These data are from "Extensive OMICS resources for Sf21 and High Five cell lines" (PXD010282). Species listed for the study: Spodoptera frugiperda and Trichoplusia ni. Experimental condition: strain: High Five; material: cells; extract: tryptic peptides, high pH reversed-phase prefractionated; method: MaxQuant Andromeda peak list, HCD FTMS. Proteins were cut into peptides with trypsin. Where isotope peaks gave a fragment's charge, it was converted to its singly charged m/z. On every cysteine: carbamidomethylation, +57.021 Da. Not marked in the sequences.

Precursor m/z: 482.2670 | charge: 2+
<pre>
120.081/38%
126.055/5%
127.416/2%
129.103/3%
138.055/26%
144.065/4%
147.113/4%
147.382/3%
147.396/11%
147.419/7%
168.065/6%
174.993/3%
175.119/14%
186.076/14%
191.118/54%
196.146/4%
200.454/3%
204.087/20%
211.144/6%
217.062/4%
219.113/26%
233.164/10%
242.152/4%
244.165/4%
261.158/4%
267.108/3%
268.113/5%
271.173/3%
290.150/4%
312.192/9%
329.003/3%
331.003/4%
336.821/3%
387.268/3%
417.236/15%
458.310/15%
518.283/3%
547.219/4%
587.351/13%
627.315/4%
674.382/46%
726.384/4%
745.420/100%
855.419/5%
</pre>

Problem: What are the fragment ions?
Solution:
175.119	y1 +R
387.268	y3 +VI
458.310	y4 +A
587.351	y5 +E
674.382	y6 +S
745.420	y7 +A
219.113	b2 +AF
290.150	b3 +A
271.173	y2-NH3
191.118	a2
120.081	imm. F

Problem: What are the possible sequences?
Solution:
* AFASEAVIR: 0.99